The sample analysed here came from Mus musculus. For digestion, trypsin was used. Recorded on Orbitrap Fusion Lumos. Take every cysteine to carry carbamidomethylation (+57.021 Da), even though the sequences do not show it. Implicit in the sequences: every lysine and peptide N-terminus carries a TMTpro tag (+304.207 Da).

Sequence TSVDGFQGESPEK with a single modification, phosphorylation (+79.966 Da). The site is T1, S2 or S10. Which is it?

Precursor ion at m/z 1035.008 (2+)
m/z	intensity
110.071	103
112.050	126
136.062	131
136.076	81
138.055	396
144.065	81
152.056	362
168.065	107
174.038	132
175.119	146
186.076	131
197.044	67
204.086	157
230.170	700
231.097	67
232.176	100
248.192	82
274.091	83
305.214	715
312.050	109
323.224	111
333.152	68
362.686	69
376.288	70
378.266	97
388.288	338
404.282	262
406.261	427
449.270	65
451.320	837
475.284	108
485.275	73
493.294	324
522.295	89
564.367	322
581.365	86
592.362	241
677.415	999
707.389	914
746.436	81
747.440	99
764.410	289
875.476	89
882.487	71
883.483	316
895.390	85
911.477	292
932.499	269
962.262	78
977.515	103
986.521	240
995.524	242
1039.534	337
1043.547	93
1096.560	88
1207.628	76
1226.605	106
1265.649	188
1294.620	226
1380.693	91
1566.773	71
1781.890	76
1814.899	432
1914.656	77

b2 at 493.294, b4 at 707.389 and b7 at 1039.534 will fit S10 but will not fit S2. It is S10, and not T1, that fits b1 at 406.261, b4 at 707.389 and b7 at 1039.534. The site turns out to be S10: TSVDGFQGES[Phospho]PEK.

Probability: 0.99
Matched peaks: {"cleaved tag": 305.214, "a1": 378.266, "b1": 406.261, "y1": 451.320, "b2-H2O": 475.284, "b2": 493.294, "a3": 564.367, "b3": 592.362, "y3": 677.415, "b4": 707.389, "y4-H3PO4": 746.436, "b5": 764.410, "y5-H3PO4": 875.476, "a6": 883.483, "b6": 911.477, "y6-H3PO4": 932.499, "b7": 1039.534, "b8": 1096.560, "y8-H3PO4": 1207.628, "b10-H3PO4": 1294.620}